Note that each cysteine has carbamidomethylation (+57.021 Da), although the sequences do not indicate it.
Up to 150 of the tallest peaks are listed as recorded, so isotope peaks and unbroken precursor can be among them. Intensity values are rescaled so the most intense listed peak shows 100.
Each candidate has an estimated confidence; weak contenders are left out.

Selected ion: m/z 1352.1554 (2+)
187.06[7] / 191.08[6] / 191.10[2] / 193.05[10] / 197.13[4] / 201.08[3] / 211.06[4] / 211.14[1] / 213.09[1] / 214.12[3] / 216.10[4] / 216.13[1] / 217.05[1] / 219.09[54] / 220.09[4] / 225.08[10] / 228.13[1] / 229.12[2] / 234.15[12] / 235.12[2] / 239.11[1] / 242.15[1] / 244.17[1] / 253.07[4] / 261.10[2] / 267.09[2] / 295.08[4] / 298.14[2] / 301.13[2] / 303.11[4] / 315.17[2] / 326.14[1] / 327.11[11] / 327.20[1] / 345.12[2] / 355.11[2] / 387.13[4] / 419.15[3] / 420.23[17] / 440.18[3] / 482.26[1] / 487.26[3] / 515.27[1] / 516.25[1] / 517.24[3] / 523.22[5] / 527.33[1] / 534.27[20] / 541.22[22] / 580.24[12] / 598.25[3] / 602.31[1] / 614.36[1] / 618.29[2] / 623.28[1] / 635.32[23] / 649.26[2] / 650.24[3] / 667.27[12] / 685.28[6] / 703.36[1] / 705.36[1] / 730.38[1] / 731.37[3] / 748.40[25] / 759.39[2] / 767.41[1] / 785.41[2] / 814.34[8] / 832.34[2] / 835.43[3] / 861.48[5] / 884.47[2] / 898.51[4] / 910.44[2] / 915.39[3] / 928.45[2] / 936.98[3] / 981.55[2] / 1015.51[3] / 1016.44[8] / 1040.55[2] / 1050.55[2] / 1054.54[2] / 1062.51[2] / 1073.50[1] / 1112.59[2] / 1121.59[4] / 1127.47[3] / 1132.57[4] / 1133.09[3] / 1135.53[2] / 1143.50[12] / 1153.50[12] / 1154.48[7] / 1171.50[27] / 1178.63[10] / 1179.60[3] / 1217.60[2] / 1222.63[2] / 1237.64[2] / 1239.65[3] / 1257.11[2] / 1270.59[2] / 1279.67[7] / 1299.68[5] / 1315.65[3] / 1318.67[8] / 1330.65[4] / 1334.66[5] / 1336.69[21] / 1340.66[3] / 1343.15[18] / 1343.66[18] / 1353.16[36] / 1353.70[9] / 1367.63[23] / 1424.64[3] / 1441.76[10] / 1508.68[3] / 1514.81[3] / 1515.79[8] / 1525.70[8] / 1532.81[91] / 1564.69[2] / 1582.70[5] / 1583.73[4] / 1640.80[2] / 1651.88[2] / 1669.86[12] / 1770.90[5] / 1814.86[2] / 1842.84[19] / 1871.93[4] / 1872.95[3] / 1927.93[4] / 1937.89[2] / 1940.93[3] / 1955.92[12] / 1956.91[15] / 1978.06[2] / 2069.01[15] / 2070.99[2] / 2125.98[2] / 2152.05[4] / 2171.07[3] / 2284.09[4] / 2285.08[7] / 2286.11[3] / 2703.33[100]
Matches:
  [-17.0265]-QDVNTGSFTTHPVGTGPYILTNWSK (99%)
Modifications: cyclisation to pyroglutamate on the N-terminus; Elemental formula: C122H179N31O39; Monoisotopic mass: 2702.2976 Da; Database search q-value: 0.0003; Organism: Streptomyces rimosus
Ion assignments:
int PV 197.13
int VN 214.12
int NT 216.10
y(2)-H2O 216.13
y(2) 234.15
int HP 235.12
int TH 239.11
a(3) 298.14
int NW 301.13
int VNT 315.17
b(3) 326.14
y(3) 420.23
b(4) 440.18
y(4)-H2O 516.25
y(4)-NH3 517.24
b(5)-H2O 523.22
y(4) 534.27
b(5) 541.22
b(6)-H2O 580.24
b(6) 598.25
y(5)-NH3 618.29
y(5) 635.32
b(7)-H2O 667.27
b(7) 685.28
y(6)-H2O 730.38
y(6)-NH3 731.37
y(6) 748.40
b(8)-H2O 814.34
b(8) 832.34
y(15)++ 835.43
y(7) 861.48
b(9)-H2O 915.39
b(10)-H2O 1016.44
y(9) 1121.59
y(21)++ 1132.57
b(11)-H2O 1153.50
b(11)-NH3 1154.48
b(11) 1171.50
y(10) 1178.63
b(24)-NH3++ 1270.59
y(11) 1279.67
y(12)-H2O 1318.67
y(12) 1336.69
precursor-H2O++ 1343.15
b(13) 1367.63
b(14) 1424.64
b(15)-NH3 1508.68
y(14)-H2O 1514.81
y(14)-NH3 1515.79
b(15) 1525.70
y(14) 1532.81
b(16)-H2O 1564.69
b(16) 1582.70
y(15)-H2O 1651.88
y(15) 1669.86
y(16) 1770.90
b(18) 1842.84
a(19) 1927.93
b(19)-H2O 1937.89
b(19) 1955.92
b(20) 2069.01
b(21)-H2O 2152.05
b(22) 2284.09
b(22) M+1 2285.08

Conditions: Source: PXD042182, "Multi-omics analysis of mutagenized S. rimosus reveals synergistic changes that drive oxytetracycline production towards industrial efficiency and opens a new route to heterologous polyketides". Derived from Streptomyces rimosus subsp. rimosus. Sample details: material: cells. Digested with trypsin. The instrument was Q Exactive HF. Peaks come from MaxQuant's processed lists, in which most multiply charged fragments are given as 1+.